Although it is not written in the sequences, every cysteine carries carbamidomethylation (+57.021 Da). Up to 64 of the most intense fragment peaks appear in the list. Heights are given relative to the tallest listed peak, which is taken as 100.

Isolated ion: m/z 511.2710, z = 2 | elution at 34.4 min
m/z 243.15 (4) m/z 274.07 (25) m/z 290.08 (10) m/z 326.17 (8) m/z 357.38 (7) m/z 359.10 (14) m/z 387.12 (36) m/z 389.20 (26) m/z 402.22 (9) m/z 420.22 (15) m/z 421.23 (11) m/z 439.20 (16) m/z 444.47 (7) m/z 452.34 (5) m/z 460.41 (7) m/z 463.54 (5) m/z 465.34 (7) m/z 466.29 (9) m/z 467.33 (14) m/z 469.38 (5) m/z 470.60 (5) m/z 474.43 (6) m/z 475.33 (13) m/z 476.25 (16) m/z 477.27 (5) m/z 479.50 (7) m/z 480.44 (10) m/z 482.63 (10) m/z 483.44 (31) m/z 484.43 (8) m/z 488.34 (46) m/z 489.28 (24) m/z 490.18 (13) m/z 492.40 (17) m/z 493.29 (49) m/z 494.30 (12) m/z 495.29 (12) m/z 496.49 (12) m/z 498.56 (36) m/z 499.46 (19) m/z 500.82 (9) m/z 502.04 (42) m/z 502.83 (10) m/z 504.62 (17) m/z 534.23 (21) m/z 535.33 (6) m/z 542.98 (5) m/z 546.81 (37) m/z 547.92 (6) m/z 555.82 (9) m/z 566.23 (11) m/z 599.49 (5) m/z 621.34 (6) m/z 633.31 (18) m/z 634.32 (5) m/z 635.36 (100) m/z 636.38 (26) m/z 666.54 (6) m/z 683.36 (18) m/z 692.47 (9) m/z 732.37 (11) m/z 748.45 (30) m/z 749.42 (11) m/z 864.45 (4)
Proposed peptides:
#1 SGEIFVVDR: 99%
Modified residues: none
Chemical formula: C45H72N12O15
Intensity explained: 42%
Protein: DNA topoisomerase 2-beta (TOP2B, Q02880)
Residues: 931-939
Taxon: Homo sapiens
Cleavage: one end was not made by the enzyme
Matched peaks: 635.36 y5, 488.34 y4, 502.04 precursor-H2O++, 387.12 b4, 748.45 y6, 389.20 y3, 636.38 y5 isotope, 274.07 b3, 534.23 b5, 633.31 b6, 439.20 y7++, 732.37 b7, 749.42 y6 isotope, 290.08 y2, 535.33 b5 isotope, 634.32 b6 isotope

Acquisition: Organism(s): Homo sapiens. The sample: strain: HEK293 (protein source); material: recombinant deubiquitinated TOP2B protein, gel band; method: nano C18 LC-MS/MS, LTQ-Orbitrap Velos Pro, CID top-10. The peptides result from digestion with trypsin. Peptide fragmentation: CID. Fragment m/z values are accurate only to about 0.5.